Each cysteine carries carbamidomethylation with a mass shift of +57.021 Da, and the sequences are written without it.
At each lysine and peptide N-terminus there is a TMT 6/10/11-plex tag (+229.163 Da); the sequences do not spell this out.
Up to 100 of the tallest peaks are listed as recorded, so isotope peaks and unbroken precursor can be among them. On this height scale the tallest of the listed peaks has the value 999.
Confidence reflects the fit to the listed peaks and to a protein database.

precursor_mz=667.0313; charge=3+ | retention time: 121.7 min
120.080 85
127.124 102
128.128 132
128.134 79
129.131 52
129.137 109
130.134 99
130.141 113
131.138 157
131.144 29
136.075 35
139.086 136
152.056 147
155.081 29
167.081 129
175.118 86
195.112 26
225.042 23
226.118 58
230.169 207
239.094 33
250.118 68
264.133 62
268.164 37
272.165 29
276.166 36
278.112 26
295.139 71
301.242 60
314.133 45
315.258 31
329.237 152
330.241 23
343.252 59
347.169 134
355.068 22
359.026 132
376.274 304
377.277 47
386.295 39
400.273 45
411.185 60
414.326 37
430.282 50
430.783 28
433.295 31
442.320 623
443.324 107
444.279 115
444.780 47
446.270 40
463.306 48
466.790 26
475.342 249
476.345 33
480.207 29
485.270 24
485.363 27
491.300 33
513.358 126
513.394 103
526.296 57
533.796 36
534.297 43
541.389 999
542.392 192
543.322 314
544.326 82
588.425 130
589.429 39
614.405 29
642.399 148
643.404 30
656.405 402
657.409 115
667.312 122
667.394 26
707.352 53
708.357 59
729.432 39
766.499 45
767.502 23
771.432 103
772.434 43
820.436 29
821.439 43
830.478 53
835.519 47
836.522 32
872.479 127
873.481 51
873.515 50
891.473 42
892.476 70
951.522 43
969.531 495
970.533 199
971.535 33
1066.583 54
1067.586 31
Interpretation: VLVPQS[Phospho]PPTDLPGLTR
Confidence: 99%
Other possibilities: none
Chemical formula: C84[13C]4H149N21[15N]O28P
Calculated mass: 1998.0754 Da
Error: -1.7 ppm
Matched intensity: 64%
Bonds covered: 13 of 15
Protein match: Mediator of RNA polymerase II transcription subunit 26 (MED26, O95402)
Position in protein: 530-545
Protein's organism: Homo sapiens
Precursor neutral mass: 1998.072 Da
Specificity: one end was not made by the enzyme
Order taken from the database: P4-Q5, G13-L14
Fragment annotation:
127.124 reporter
128.128 reporter
128.134 reporter
129.131 reporter
129.137 reporter
130.134 reporter
130.141 reporter
131.138 reporter
131.144 reporter
155.081 PG internal
175.118 y1
195.112 PP internal
226.118 PQ internal
230.169 cleaved tag
268.164 LPG internal
272.165 y5^2+
276.166 y2
301.242 a1
314.133 PTD internal
329.237 b1
330.241 b1 iso1
411.185 PPTD internal
414.326 a2
442.320 b2
443.324 b2 iso1
446.270 y4
485.270 y9^2+
513.394 a3
526.296 y5-NH3
533.796 y10^2+
534.297 y10^2+ iso1
541.389 b3
542.392 b3 iso1
543.322 y5
544.326 y5 iso1
656.405 y6
657.409 y6 iso1
766.499 b5
767.502 b5 iso1
771.432 y7
772.434 y7 iso1
835.519 b6-H3PO4
836.522 b6-H3PO4 iso1
872.479 y8
873.481 y8 iso1
951.522 y9-H2O
969.531 y9
970.533 y9 iso1
971.535 y9 iso2
1066.583 y10
1067.586 y10 iso1

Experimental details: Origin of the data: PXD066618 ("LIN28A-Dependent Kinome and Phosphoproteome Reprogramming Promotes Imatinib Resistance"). Origin (species): Homo sapiens. Sample details: material: cells; medium: IMDM with GlutaMAX and 10% fetal bovine serum; extract: pSer/pThr phosphopeptides (Ti4+-IMAC). Protease for the digest: trypsin. MS2 spectra: HCD, acquired on Q Exactive Plus.